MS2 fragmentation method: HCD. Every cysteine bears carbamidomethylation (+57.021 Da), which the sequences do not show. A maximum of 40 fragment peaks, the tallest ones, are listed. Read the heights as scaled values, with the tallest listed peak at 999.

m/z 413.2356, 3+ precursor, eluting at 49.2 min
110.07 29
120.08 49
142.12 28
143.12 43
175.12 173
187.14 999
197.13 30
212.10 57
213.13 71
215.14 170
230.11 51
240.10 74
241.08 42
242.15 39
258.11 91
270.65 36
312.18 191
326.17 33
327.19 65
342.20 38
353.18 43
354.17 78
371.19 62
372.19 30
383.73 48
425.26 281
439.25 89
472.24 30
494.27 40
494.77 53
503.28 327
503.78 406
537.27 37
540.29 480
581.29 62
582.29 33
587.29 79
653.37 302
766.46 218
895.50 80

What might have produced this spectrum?
1) TLQELLDLHR | secure

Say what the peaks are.
y1 +R at 175.12, y2 +H at 312.18, y3 +L at 425.26, y3²⁺ at 213.13, y4 +D at 540.29, y4²⁺ at 270.65, y5 +L at 653.37, y5²⁺ at 327.19, y6 +L at 766.46, y6²⁺ at 383.73, y7 +E at 895.50, b2 +TL at 215.14, b4 +QE at 472.24, y7-H2O²⁺ at 439.25, y8-H2O²⁺ at 503.28, y8-NH3²⁺ at 503.78, b2-H2O at 197.13, b3-NH3 at 326.17, a2 at 187.14, internal QE-CO at 230.11, internal QE-H2O at 240.10, internal LQ at 242.15, internal QE at 258.11, internal LLD at 342.20, internal LQE-H2O at 353.18, internal LQE at 371.19, Imm-H at 110.07